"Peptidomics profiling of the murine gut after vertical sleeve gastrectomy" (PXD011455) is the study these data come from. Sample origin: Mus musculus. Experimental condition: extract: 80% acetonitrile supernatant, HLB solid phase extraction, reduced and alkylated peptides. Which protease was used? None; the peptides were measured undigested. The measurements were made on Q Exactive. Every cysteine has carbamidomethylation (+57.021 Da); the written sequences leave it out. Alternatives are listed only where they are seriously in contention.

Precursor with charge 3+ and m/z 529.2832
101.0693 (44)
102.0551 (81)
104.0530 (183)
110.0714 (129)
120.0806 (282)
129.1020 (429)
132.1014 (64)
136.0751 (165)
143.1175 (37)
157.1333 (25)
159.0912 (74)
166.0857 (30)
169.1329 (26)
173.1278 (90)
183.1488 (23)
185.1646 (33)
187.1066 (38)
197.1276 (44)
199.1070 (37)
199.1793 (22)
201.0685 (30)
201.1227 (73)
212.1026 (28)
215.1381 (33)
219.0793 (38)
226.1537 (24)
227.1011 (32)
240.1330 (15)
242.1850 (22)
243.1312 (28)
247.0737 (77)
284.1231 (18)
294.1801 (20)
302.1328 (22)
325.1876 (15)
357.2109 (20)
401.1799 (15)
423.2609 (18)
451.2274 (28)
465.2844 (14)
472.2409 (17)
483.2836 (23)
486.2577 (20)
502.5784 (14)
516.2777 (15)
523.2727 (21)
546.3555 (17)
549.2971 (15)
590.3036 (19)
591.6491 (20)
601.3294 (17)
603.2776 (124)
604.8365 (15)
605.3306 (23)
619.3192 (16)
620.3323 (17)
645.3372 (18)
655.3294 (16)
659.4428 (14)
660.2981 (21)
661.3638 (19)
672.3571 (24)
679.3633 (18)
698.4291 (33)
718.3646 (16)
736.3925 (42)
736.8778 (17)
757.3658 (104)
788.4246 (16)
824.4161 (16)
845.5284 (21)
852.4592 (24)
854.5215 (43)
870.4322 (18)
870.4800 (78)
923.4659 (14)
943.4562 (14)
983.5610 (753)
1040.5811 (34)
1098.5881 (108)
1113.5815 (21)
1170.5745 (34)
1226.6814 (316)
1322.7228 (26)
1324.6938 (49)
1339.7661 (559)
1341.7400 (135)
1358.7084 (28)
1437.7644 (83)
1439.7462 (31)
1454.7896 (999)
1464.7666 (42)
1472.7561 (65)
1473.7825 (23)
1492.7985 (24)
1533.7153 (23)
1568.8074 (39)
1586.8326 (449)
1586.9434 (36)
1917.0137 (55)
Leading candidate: MDLKDERPRALEL (0.99)
Modified residues: none
Formula: C67H116N20O22S
Mass error: -1.0 ppm
Bonds covered: 7 of 12
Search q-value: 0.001
Protein: Serum paraoxonase/arylesterase 2 (Pon2, Q62086)
Protein's organism: Mus musculus
Order taken from the database: R7-E12
What each peak is: 1454.7896 (y12); 983.5610 (y8); 1339.7661 (y11); 1226.6814 (y10); 104.0530 (Imm-M); 603.2776 (b5); 1098.5881 (y9); 1437.7644 (y12-NH3); 102.0551 (Imm-E); 247.0737 (b2); 132.1014 (y1); 854.5215 (y7); 219.0793 (a2); 243.1312 (y2-H2O); 605.3306 (y10-NH3^2); 483.2836 (y8-H2O^2); 242.1850 (int LK); 357.2109 (int DLK); 486.2577 (int LKDE); 472.2409 (int DLKD); 401.1799 (int DER); 604.8365 (y10-H2O^2)